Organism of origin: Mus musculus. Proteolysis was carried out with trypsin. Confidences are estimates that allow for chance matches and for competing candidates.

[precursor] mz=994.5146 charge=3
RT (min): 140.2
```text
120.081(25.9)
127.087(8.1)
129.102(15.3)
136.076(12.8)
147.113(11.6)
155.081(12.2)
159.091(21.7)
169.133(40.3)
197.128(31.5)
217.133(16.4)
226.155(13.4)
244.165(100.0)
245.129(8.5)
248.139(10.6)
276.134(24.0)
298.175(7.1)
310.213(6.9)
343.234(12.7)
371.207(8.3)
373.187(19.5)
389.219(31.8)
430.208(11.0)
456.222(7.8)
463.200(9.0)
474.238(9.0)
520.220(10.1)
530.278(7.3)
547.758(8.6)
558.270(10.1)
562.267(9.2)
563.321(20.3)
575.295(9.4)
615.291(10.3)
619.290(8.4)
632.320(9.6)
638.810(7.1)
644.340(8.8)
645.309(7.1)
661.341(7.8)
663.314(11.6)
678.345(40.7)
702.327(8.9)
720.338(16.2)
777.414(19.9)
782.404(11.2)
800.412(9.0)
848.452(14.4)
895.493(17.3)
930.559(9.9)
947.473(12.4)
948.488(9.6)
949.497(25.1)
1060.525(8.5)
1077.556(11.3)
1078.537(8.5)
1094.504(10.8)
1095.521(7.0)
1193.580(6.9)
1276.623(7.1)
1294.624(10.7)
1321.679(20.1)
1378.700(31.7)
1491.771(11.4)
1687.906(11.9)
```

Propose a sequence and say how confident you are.
QFLWGPAFM(ox)VTPVIGPFQTAVN(deam)GYVPK
Assignment confidence: 0.99

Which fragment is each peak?
120.08 [Imm-F], 127.09 [internal GP-CO], 129.10 [y1-H2O], 136.08 [Imm-Y], 147.11 [y1], 155.08 [internal GP], 159.09 [Imm-W], 169.13 [internal PV-CO], 197.13 [internal PV], 217.13 [internal PF-CO], 226.16 [y2-H2O], 244.17 [y2], 245.13 [internal PF], 248.14 [a2], 276.13 [b2], 298.18 [internal VTP], 310.21 [internal PVI], 343.23 [y3], 371.21 [b3-H2O], 373.19 [internal PFQ], 389.22 [b3], 430.21 [internal GPFQ], 463.20 [internal PAFM(ox)], 474.24 [internal PFQT], 530.28 [y10-H2O 2+], 558.27 [b4-NH3], 562.27 [internal PAFM(ox)V], 563.32 [y5], 575.30 [b4], 615.29 [b5-NH3], 632.32 [b5], 644.34 [internal PFQTAV], 661.34 [y12 2+], 663.31 [internal PAFM(ox)VT], 678.35 [y6], 777.41 [y7], 782.40 [b7-H2O], 800.41 [b7], 848.45 [y8], 947.47 [b8], 949.50 [y9], 1060.53 [y10-NH3], 1077.56 [y10], 1094.50 [b9], 1193.58 [b10], 1276.62 [b11-H2O], 1294.62 [b11], 1321.68 [y12], 1378.70 [y13], 1491.77 [y14], 1687.91 [y16]

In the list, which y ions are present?
y1, y2, y3, y5, y6, y7, y8, y9, y10, y12, y13, y14 and y16.

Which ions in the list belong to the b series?
b2, b3, b4, b5, b7, b8, b9, b10 and b11.